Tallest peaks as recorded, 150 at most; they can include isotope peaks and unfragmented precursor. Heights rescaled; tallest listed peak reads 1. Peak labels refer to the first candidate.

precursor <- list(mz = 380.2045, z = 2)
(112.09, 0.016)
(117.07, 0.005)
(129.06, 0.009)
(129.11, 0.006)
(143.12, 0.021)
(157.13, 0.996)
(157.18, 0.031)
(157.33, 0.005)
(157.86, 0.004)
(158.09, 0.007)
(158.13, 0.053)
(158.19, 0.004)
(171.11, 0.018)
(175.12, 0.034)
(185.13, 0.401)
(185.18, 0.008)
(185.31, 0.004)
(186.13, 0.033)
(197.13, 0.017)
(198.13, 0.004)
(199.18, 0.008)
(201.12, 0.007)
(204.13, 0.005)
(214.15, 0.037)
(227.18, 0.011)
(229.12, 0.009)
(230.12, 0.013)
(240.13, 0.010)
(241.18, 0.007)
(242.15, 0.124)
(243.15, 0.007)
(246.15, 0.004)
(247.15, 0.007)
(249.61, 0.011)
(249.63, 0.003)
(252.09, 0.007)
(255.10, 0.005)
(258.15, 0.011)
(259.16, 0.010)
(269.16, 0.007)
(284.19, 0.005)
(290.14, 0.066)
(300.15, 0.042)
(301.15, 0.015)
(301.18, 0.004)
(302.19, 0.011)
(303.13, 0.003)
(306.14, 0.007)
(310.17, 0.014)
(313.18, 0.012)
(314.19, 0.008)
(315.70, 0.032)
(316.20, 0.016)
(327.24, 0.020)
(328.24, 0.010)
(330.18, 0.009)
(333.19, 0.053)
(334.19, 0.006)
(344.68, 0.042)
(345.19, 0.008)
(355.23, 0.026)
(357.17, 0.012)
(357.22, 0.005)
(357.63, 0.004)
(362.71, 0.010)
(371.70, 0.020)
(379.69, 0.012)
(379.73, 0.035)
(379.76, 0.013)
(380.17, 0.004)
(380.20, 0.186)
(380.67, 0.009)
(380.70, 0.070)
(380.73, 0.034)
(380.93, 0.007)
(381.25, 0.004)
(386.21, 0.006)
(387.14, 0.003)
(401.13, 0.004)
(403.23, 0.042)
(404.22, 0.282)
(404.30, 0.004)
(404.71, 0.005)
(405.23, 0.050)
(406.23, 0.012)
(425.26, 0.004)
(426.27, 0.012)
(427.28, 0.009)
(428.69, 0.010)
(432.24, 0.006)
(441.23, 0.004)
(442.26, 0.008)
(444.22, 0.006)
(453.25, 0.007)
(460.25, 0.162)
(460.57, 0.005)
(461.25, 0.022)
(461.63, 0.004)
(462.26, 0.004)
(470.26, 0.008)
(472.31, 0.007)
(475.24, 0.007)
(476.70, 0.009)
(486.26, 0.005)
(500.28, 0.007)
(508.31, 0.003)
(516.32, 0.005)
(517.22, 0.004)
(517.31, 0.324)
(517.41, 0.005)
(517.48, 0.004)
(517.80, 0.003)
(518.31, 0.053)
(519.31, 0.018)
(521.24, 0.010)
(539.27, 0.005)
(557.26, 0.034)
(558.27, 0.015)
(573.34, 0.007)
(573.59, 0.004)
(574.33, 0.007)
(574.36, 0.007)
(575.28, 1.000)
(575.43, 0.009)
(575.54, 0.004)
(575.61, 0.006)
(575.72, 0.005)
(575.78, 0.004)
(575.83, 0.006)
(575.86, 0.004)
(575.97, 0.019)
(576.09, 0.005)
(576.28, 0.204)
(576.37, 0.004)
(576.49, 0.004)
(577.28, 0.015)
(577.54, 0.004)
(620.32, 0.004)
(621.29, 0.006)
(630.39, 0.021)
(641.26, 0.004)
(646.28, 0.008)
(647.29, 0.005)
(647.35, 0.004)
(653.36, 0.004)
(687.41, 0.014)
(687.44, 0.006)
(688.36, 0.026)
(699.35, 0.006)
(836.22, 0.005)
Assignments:
ion	m/z
y1 +R	175.12
y2 +D	290.14
y3 +L	403.23
y4 +G	460.25
y5 +D	575.28
y6 +I	688.36
y6^2+	344.68
b2 +AI	185.13
b3 +D	300.15
b4 +G	357.17
b5 +L	470.26
y1-NH3	158.09
y5-H2O	557.26
a2	157.13
a5	442.26
parent^2+	380.20
int ID	229.12
imm R-NH3	112.09
imm R	129.11
b3 M+1	301.15
parent^2+ M+1	380.70
y4 M+1	461.25
y5-H2O M+1	558.27
Call: AIDGLDR (prob. 0.99)
Chemical formula: C31H54N10O12
Mass error: +2.9 ppm
Matched intensity: 59%
Bond coverage: 6 of 6
From protein: Aldo-keto reductase family 1 member C3 (AKR1C3, P42330)
Residues: 295-301
Measured neutral mass: 758.394 Da
Residues the ladder does not order: none

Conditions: Sample organism: Homo sapiens. Sample details: strain: HepaRG; material: differentiated HepaRG cells. The proteins underwent trypsin digestion. Acquisition instrument: 6550 iFunnel Q-TOF LC/MS.